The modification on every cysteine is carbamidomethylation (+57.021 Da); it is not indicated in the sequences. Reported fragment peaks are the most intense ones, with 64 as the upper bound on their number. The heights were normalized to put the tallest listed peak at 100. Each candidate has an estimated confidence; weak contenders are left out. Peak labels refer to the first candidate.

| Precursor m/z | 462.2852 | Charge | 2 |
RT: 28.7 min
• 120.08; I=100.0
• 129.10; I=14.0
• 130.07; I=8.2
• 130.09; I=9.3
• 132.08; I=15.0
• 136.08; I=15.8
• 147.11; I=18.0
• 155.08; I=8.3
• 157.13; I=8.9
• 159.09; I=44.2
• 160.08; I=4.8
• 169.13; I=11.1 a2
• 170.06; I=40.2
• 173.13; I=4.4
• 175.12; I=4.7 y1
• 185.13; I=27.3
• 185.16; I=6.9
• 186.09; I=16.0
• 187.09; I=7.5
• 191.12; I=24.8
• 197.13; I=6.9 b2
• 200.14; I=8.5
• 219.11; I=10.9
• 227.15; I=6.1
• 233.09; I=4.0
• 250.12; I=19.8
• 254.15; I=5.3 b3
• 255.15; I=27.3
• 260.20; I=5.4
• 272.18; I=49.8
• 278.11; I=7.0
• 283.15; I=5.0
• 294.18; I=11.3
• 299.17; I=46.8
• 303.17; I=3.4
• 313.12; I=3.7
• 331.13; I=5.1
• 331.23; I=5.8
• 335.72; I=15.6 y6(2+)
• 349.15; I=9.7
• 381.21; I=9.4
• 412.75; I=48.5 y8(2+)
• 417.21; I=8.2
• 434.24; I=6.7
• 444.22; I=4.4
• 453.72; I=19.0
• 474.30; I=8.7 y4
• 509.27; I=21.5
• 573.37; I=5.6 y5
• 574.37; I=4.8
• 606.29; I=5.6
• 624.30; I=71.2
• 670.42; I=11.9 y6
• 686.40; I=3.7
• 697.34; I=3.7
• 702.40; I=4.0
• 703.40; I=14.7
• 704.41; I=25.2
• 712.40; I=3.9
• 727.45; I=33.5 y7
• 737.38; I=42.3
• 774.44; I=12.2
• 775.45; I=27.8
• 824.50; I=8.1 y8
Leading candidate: VPGPVVSLR
Posterior probability: 99%
Calculated mass: 922.5600 Da; Error: -4.5 ppm; Explained intensity: 15%; Cleavages seen: 6 of 8; Observed mass: 922.556 Da

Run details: The sample comes from Scophthalmus maximus. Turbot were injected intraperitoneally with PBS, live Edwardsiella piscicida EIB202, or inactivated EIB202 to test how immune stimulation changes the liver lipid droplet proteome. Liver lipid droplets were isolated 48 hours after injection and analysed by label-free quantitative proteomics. Experimental condition: material: liver lipid droplets; time: 48 hours post-injection; treatment: PBS injection (control). The sample was digested using trypsin. The spectra come from Q Exactive HF, and fragmentation was by HCD.